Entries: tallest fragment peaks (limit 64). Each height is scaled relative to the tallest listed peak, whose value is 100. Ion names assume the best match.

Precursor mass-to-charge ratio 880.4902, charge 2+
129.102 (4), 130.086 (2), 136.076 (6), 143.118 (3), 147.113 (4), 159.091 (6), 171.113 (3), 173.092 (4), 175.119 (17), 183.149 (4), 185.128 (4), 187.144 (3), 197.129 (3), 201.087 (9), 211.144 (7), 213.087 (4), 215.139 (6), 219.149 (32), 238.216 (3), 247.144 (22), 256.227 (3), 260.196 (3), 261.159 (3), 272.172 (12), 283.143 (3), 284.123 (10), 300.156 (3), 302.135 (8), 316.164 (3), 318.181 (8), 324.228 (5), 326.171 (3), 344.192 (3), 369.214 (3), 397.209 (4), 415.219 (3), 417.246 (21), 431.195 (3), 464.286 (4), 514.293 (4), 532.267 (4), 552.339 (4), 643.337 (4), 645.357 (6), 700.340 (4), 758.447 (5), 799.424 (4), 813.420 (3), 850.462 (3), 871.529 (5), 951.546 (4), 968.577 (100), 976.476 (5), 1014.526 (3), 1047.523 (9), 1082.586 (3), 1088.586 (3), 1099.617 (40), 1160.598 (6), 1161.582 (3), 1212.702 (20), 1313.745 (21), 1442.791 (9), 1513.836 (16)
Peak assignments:
ion	m/z
y1 +R	175.119
y3 +LE	417.246
y4 +D	532.267
y5 +L	645.357
y6 +I	758.447
y7 +L	871.529
y8 +P	968.577
y9 +M	1099.617
y10 +L	1212.702
y11 +T	1313.745
y12 +E	1442.791
y13 +A	1513.836
b2 +FV	247.144
b3 +A	318.181
y8-NH3	951.546
y9-NH3	1082.586
a2	219.149
internal VA-CO	143.118
internal VA	171.113
internal AE-CO	173.092
internal PL-CO	183.149
internal TL-CO	187.144
internal TL-H2O	197.129
internal AE	201.087
internal PL	211.144
internal TL	215.139
internal AET-H2O	284.123
internal VAE	300.156
internal AET	302.135
internal PLI	324.228
internal AETL	415.219
internal PLILD	552.339
Candidate: FVAETLMPLILDLER
Match probability: 99%
Elemental formula: C81H134N18O23S | Error: +3.9 ppm | Protein: Tryptophan synthase beta chain (trpB, N0BDM7) | Position in protein: 33-47

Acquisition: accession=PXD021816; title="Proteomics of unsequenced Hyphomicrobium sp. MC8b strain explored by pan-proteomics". Sample: Hyphomicrobium sp. MC8b. Conditions of this sample: strain: MC8b; material: cells; medium: mineral minimal medium; time: exponential phase; genome: PRJEB40967. Digested with trypsin. For these measurements the instrument was Q Exactive HF.